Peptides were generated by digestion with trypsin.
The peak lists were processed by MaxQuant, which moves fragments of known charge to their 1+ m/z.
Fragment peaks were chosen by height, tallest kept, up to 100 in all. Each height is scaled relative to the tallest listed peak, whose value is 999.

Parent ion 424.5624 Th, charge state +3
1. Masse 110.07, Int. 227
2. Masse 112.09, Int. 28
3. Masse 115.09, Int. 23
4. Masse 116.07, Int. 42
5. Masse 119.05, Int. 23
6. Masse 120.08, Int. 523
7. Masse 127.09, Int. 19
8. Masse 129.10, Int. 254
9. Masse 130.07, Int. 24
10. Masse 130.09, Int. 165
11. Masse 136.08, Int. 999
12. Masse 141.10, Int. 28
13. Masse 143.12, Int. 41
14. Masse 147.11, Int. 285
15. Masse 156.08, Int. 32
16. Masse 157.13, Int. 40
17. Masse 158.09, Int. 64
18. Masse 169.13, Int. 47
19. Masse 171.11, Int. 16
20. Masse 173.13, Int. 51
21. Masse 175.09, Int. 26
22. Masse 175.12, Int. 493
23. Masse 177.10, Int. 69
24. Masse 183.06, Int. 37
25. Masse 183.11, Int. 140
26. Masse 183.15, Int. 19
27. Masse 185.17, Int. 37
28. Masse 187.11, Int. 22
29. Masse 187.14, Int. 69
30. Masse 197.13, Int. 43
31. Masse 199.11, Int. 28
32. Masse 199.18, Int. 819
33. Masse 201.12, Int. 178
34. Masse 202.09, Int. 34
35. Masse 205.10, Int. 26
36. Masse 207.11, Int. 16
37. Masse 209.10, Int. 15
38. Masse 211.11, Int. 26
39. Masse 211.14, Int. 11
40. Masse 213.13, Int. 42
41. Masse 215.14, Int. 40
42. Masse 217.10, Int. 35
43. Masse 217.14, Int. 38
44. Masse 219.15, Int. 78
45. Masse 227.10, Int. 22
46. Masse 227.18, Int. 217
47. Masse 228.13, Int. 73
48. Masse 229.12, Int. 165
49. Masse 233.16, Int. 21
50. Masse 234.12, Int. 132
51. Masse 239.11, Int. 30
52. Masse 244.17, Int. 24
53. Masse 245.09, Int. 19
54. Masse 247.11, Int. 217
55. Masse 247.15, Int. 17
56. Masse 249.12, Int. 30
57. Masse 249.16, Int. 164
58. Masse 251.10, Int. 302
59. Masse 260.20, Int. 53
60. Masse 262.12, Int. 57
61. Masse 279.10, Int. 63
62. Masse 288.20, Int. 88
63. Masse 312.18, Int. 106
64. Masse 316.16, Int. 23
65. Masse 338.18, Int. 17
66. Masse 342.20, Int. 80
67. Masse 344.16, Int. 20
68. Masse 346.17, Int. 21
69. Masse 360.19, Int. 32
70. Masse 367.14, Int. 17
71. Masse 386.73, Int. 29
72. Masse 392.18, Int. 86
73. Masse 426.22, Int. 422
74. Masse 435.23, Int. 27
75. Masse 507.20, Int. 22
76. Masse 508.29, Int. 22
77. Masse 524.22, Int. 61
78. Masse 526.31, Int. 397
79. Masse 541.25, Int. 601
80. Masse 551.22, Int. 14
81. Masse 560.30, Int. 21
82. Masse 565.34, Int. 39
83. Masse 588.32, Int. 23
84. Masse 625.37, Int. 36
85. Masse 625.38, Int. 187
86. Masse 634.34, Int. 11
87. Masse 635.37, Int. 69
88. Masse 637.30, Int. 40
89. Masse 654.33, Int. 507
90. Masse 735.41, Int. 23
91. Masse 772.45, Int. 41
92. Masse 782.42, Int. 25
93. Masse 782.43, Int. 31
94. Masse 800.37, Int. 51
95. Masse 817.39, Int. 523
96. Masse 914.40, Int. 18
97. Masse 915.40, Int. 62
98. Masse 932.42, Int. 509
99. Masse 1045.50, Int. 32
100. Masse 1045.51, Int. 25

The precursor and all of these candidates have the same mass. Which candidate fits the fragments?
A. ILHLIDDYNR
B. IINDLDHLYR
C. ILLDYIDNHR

ILLDYIDNHR, choice C. Matched b and y ion counts: 3 for A, 5 for B and 9 for C.

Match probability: 0.99
Peak assignments:
110.07  immonium H
112.09  immonium R-NH3
136.08  immonium Y
158.09  y1-NH3
175.12  y1
199.18  a2
201.12  LD-CO internal
205.10  y3-NH3++
227.18  b2
229.12  LD internal
251.10  DY-CO internal
279.10  DY internal
312.18  y2
342.20  LLD internal
367.14  DNH internal
392.18  LDY internal
426.22  y3
524.22  y4-NH3
541.25  y4
637.30  y5-NH3
654.33  y5
800.37  y6-NH3
817.39  y6
915.40  y7-NH3
932.42  y7
1045.51  y8